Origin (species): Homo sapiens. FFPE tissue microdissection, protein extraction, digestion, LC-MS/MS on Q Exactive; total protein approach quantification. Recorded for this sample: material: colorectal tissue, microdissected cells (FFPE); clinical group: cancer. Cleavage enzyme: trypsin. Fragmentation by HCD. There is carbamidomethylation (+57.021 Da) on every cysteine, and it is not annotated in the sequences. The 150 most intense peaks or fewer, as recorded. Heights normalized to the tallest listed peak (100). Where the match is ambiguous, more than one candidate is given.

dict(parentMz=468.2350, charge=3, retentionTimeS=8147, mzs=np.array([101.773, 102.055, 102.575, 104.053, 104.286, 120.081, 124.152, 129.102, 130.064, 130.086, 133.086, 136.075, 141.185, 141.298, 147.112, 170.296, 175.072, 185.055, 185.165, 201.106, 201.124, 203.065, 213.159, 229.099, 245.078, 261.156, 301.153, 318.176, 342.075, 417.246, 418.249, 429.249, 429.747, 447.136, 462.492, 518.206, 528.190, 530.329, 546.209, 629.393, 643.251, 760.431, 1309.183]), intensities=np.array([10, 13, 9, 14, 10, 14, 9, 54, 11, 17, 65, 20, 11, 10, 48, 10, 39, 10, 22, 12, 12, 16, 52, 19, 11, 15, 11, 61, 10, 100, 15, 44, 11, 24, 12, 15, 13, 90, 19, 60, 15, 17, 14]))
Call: DSEDVPMVLVGNK - 99%
Modifications: none; Calculated monoisotopic mass: 1401.6810 Da; Error: +1.6 ppm; Bond coverage: 10 of 12; Protein match: GTPase KRas (KRAS, P01116); Protein positions: 105-117; Organism: Homo sapiens
Annotation: 102.055 (imm E); 104.053 (imm M); 129.102 (y1-H2O); 130.086 (y1-NH3); 147.112 (y1); 175.072 (a2); 185.055 (b2-H2O); 185.165 (int. VL-CO); 201.106 (int. PM-CO); 203.065 (b2); 213.159 (int. VL); 229.099 (int. PM); 245.078 (int. ED); 261.156 (y2); 301.153 (y3-NH3); 318.176 (y3); 417.246 (y4); 418.249 (y4 M+1); 429.249 (y8++); 429.747 (y8++ M+1); 447.136 (b4); 518.206 (a5); 528.190 (b5-H2O); 530.329 (y5); 546.209 (b5); 629.393 (y6); 643.251 (b6); 760.431 (y7)